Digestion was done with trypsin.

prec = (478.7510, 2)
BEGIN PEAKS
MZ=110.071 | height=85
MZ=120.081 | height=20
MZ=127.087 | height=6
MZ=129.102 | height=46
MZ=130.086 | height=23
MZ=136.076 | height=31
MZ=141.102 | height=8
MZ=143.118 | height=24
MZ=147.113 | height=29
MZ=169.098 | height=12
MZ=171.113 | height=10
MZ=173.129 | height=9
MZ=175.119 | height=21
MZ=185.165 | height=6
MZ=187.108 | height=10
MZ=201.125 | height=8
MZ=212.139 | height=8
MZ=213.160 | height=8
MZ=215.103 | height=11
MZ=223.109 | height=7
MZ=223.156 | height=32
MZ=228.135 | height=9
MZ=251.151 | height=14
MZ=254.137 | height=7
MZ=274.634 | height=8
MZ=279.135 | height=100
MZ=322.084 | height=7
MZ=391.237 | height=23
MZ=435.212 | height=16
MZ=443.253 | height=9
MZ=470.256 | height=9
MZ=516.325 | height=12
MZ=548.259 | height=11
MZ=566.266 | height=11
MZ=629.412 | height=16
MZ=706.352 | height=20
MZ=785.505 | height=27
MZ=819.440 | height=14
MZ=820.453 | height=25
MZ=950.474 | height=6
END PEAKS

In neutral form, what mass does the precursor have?
Applying (m/z − 1.00728) × 2 yields 955.487 Da.

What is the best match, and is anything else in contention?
{"HINNSPFK": 0.98}

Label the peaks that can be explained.
110.071: H immonium, 120.081: F immonium, 129.102: y1-H2O, 130.086: y1-NH3, 147.113: y1, 223.156: a2, 251.151: b2, 274.634: b5-H2O++, 391.237: y3, 548.259: b5-H2O, 566.266: b5, 706.352: y6, 819.440: y7

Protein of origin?
Filamin-A (cher, Q9VEN1), residues 1593 to 1600 (not unique: other genes encoding it, 2).

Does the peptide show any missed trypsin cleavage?
Zero missed sites.

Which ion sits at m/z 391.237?
m/z 391.237 is assigned as y3, that is, the last 3 residues (PFK), charge 1+.